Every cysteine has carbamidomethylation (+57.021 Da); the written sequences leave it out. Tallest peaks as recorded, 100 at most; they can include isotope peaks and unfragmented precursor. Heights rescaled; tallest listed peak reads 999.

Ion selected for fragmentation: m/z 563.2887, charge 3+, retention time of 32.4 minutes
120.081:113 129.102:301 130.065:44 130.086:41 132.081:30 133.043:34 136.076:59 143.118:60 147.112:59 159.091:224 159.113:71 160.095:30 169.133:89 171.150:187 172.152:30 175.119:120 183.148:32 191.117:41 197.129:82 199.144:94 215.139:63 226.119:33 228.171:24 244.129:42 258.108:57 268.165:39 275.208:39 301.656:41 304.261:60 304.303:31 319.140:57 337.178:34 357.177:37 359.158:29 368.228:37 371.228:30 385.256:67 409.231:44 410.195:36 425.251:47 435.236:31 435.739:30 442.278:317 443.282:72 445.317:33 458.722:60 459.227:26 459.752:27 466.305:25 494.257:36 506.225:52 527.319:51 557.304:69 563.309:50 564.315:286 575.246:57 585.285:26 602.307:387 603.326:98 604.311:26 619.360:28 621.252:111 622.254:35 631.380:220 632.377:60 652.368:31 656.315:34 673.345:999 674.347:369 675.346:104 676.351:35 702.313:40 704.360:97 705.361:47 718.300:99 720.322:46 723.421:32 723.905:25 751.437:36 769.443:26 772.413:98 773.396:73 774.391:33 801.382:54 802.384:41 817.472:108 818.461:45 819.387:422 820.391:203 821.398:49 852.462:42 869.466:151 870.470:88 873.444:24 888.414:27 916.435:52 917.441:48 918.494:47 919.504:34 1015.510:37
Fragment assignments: 120.08: imm. F, 133.04: imm. C(cam), 169.13: PV-CO internal, 171.15: a2, 172.15: a2 isotope, 175.12: y1, 197.13: PV internal, 199.14: b2, 244.13: DK internal, 268.17: PVA internal, 301.66: y5++, 337.18: y6++, 359.16: DKD internal, 368.23: y3-NH3, 385.26: y3, 410.20: b7++, 425.25: y4-NH3, 435.24: y8++, 435.74: y8++ isotope, 442.28: y4, 443.28: y4 isotope, 458.72: b8++, 459.23: FDPV internal, 506.23: DKDF internal, 585.29: y5-NH3, 602.31: y5, 656.32: y6-NH3, 673.35: y6, 674.35: y6 isotope, 675.35: y6 2nd isotope, 676.35: y6 3rd isotope, 704.36: b6, 705.36: b6 isotope, 772.41: y7, 801.38: b7-H2O, 802.38: b7-H2O isotope, 819.39: b7, 820.39: b7 isotope, 821.40: b7 2nd isotope, 869.47: y8, 870.47: y8 isotope, 916.44: b8, 917.44: b8 isotope, 1015.51: b9
Suggested sequence: VVDKDFDPVACGPIR, probability 0.99
Formula: C74H118N20O23S; Calculated monoisotopic mass: 1686.8399 Da; Bonds covered: 9 of 14; Protein match: E1 ubiquitin-activating enzyme (TGGT1_290290, S7UQ93); Position in protein: 974-988

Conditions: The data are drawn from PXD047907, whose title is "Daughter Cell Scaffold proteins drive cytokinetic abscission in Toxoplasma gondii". Origin (species): Toxoplasma gondii GT1. Tachyzoite lysates immunoprecipitated with anti-HA (Protein A beads); inputs urea/trypsin digested, IPs digested with iST kit (Trypsin/LysC); nanoLC C18 90 min gradient on Q Exactive HF, DDA top20 HCD. Recorded for this sample: material: tachyzoites. The protease here was trypsin.